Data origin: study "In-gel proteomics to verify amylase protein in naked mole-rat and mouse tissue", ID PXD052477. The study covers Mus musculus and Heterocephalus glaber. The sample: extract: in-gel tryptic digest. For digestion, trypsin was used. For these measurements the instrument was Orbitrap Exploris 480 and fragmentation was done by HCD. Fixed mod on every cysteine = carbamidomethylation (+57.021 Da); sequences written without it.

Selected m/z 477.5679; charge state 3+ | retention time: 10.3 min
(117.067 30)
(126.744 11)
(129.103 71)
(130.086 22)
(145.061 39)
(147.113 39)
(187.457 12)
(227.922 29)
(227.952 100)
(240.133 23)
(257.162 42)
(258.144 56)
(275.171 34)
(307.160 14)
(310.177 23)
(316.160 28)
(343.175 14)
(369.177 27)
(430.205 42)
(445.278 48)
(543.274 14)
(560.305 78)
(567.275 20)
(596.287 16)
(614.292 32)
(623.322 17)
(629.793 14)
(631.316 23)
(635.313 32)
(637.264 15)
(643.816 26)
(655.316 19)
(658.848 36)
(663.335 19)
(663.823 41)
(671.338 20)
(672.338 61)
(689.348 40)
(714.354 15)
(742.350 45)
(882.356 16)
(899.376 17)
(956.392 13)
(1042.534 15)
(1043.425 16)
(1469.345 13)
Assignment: SGERPSQEN(+0.98)GIQK (confidence 99%)
Monoisotopic mass: 1429.6797 Da
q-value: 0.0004
Residues whose order the peaks leave open: E3-R4, P5-S6, G10-I11
Assignments: 147.113 y1 | 275.171 y2 | 445.278 y4 | 560.305 y5 | 689.348 y6 | 643.816 y11++ | 672.338 y12++ | 145.061 b2 | 430.205 b4 | 614.292 b6 | 742.350 b7 | 129.103 y1-H2O | 130.086 y1-NH3 | 257.162 y2-H2O | 258.144 y2-NH3 | 543.274 y5-NH3 | 671.338 y6-H2O | 635.313 y11-NH3++ | 663.335 y12-H2O++ | 663.823 y12-NH3++ | 596.287 b6-H2O | 117.067 a2 | 714.354 a7 | 343.175 internal GER